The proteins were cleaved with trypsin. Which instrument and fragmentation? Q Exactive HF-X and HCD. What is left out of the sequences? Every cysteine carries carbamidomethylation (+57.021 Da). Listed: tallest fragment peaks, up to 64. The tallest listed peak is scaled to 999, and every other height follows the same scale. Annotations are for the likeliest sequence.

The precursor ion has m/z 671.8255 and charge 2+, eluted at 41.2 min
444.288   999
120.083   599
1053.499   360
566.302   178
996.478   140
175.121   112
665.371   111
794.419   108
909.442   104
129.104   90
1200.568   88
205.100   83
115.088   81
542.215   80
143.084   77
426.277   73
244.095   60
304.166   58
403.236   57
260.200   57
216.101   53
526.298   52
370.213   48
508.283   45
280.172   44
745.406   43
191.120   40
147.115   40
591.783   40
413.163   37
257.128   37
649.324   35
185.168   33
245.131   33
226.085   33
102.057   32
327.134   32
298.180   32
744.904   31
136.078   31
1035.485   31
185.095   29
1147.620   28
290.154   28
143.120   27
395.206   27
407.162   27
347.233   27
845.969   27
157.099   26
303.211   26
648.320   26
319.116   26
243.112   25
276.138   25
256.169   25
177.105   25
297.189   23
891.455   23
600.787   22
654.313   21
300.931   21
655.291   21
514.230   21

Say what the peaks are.
102.057 = Imm-E; 115.088 = a2; 120.083 = Imm-F; 136.078 = Imm-Y; 143.084 = b2; 175.121 = y1; 177.105 = internal-FG-CO; 205.100 = internal-FG; 276.138 = internal-AFG; 290.154 = b3; 304.166 = y2; 403.236 = y3; 407.162 = internal-FGSD; 566.302 = y4; 591.783 = y10-H2O++; 600.787 = y10++; 665.371 = y5; 794.419 = y6; 909.442 = y7; 996.478 = y8; 1035.485 = y9-H2O; 1053.499 = y9; 1200.568 = y10

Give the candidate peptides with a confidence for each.
AAFGSDEVYVER
Confidence: very strong, 99%
Not ruled out: none

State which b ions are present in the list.
b2 and b3.

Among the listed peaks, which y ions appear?
y1, y2, y3, y4, y5, y6, y7, y8, y9 and y10.